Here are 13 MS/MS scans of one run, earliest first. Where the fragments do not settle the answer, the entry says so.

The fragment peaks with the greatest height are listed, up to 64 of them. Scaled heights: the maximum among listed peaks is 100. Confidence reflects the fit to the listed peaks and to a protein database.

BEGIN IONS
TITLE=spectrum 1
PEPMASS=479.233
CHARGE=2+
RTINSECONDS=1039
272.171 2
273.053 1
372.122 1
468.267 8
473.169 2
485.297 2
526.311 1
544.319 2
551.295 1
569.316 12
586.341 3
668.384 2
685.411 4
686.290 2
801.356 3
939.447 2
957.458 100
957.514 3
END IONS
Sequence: no peptide assigned

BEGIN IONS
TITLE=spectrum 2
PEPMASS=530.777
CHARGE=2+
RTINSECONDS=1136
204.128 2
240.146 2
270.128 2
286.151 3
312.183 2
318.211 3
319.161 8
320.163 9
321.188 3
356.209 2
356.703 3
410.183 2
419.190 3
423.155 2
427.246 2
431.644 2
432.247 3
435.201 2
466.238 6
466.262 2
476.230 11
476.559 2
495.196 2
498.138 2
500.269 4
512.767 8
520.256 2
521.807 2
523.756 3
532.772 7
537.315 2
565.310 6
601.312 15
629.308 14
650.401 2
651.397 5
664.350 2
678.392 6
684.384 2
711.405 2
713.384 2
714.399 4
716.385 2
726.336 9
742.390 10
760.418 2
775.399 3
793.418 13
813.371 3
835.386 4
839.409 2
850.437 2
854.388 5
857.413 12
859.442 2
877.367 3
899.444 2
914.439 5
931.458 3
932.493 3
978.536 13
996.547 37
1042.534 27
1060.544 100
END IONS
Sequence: no confident match

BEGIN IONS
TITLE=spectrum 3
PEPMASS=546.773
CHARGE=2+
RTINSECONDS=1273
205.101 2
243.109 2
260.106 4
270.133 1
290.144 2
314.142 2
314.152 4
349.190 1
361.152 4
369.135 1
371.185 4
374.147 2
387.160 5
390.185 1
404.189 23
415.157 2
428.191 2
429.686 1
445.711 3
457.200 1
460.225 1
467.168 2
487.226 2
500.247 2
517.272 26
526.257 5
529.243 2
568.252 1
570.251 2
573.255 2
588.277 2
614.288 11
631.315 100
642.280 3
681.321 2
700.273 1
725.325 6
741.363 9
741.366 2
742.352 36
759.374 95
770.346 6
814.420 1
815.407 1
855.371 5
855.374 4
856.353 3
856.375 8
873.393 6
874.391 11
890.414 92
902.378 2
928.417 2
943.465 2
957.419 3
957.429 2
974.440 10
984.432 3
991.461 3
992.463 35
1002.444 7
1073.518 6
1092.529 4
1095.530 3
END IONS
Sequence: unknown
Seems to contain ions of: VTMQNLNDR, charge 2, m/z 545.77; its peaks: y2 290.144, y3 404.189, b4 460.225, y4 517.272, y5 631.315, y6 759.374, y7 890.414, y8 991.461

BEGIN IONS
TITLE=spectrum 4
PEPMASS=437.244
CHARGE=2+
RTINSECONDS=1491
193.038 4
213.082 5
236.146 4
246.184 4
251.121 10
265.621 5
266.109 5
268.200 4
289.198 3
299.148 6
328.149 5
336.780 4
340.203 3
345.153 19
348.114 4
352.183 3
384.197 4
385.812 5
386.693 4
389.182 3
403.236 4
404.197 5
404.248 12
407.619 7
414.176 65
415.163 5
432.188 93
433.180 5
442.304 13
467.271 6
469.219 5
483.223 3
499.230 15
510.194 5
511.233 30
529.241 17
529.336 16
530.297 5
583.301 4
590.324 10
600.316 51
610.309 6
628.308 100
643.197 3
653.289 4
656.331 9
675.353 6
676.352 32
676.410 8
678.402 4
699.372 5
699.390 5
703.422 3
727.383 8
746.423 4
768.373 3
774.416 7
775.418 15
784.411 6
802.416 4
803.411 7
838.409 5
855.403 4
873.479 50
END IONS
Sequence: none found

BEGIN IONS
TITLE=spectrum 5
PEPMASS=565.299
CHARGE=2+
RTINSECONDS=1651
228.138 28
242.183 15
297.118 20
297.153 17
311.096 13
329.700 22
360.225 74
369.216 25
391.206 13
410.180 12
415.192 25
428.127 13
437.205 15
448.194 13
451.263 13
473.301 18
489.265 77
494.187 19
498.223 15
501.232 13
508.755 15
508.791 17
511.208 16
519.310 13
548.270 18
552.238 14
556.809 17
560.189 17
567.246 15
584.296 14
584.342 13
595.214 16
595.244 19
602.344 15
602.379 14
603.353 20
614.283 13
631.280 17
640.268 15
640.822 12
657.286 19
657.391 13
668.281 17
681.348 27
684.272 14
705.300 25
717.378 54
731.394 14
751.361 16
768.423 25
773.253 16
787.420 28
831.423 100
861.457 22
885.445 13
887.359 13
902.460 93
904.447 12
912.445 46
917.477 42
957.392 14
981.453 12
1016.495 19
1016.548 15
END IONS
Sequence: not identified

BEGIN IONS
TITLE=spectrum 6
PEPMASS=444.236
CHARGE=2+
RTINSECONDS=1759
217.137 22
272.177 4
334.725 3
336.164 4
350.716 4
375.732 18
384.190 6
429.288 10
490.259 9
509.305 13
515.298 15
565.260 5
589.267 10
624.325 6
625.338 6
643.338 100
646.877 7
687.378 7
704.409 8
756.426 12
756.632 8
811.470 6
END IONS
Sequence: unassigned

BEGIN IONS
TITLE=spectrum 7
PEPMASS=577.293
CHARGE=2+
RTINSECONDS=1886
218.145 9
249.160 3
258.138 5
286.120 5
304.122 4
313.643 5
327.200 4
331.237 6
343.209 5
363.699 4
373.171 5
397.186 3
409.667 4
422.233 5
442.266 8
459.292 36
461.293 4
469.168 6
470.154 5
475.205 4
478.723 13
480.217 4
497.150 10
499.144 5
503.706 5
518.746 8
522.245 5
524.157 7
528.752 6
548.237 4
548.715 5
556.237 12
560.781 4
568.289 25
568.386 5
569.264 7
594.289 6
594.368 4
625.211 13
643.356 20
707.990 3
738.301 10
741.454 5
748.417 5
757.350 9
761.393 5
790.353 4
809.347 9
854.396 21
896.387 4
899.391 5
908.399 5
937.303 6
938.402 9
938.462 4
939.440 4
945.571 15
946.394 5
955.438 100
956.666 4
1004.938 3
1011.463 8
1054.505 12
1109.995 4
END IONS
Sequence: unknown

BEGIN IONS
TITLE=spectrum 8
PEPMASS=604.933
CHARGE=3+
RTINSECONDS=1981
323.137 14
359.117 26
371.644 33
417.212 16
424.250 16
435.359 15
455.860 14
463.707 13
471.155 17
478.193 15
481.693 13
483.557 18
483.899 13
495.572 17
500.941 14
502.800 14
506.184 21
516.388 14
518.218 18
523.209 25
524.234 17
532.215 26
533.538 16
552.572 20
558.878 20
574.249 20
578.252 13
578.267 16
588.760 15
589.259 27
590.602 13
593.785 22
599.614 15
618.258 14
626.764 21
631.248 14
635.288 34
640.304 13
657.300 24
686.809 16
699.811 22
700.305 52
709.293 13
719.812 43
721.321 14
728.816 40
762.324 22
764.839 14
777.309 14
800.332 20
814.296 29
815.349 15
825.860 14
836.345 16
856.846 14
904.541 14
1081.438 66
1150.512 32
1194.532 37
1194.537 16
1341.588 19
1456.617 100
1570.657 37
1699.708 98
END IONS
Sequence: none found

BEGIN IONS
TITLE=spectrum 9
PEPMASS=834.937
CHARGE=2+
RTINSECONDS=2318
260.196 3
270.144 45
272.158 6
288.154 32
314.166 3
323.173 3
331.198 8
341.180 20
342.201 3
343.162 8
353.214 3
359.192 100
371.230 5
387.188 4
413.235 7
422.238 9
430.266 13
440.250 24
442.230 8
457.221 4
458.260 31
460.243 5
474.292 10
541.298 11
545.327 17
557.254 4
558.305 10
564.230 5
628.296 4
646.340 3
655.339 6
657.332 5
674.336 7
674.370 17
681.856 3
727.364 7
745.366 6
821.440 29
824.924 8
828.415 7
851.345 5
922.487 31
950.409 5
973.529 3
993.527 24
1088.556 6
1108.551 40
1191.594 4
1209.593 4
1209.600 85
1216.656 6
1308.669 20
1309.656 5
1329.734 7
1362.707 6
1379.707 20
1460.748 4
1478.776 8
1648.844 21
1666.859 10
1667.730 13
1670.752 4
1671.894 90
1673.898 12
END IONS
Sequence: no peptide assigned
Seems to contain ions of: STVAVTDATFEADVLK, charge 2, m/z 833.93; its peaks: y2 260.196, b3 288.154, b4 359.192, b5 458.260, y4 474.292, y5 545.327, b7 674.336, y6 674.370, y7 821.440, y8 922.487, y9 993.527, y10 1108.551, y11 1209.600, y12 1308.669, y13 1379.707, y14 1478.776

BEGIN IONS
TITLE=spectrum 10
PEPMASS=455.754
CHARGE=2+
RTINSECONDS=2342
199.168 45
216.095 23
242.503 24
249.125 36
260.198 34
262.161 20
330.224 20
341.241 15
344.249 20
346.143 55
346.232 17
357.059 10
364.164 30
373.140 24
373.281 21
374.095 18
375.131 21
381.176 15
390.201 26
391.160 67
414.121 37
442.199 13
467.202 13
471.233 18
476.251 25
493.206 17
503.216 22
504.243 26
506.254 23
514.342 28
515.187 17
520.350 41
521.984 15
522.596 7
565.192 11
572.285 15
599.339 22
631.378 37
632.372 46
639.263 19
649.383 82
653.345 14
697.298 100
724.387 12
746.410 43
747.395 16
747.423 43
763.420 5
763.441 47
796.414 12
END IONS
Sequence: none found

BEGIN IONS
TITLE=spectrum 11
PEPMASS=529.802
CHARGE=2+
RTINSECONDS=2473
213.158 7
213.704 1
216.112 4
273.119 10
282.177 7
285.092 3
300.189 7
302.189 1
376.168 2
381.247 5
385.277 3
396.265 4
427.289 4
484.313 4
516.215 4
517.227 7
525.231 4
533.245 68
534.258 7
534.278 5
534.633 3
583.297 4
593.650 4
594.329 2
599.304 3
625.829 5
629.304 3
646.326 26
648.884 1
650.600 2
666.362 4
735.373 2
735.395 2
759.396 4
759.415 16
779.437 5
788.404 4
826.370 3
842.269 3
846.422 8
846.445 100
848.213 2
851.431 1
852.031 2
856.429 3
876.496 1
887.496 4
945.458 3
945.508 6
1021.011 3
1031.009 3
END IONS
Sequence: unidentified

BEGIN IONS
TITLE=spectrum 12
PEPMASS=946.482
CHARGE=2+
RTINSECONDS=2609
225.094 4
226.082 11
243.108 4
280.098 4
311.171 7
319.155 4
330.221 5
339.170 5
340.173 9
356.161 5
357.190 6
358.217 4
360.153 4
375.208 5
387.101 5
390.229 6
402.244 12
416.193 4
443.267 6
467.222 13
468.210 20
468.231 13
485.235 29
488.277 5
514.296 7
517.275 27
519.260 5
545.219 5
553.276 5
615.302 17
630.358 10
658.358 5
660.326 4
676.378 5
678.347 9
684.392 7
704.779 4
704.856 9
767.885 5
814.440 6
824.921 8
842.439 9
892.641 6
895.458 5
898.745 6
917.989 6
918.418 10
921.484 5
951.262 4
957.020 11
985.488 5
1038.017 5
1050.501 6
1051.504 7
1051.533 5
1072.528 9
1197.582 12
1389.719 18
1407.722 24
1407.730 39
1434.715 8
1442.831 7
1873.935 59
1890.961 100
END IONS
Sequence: no peptide assigned

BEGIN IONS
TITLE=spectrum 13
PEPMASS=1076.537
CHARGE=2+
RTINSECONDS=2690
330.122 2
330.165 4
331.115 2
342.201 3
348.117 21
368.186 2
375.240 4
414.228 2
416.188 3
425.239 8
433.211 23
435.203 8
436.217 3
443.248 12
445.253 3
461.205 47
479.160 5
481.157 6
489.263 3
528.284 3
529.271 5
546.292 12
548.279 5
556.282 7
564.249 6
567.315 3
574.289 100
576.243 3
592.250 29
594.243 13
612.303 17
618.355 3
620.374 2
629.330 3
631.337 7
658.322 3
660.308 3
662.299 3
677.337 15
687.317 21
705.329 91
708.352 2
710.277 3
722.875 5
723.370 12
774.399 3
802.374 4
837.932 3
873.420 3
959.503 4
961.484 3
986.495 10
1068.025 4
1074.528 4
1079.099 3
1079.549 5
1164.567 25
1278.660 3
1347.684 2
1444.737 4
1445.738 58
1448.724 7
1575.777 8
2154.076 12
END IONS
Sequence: none found
Seems to contain ions of: MTDILMPALSPTMEEGTLAK, charge 2, m/z 1075.04; its peaks: b4 461.205, b5 574.289, b6 705.329, b8 873.420, y13 1347.684, y14 1444.737, y15 1575.777

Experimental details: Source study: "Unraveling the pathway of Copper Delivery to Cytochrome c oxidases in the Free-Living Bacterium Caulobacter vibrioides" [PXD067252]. Derived from Caulobacter vibrioides NA1000. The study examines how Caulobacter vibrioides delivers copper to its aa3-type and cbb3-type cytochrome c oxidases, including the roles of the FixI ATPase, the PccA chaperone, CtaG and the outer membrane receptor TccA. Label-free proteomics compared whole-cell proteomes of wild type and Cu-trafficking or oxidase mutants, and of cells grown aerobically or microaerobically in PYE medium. Digested with trypsin. Analysis was carried out on timsTOF Pro.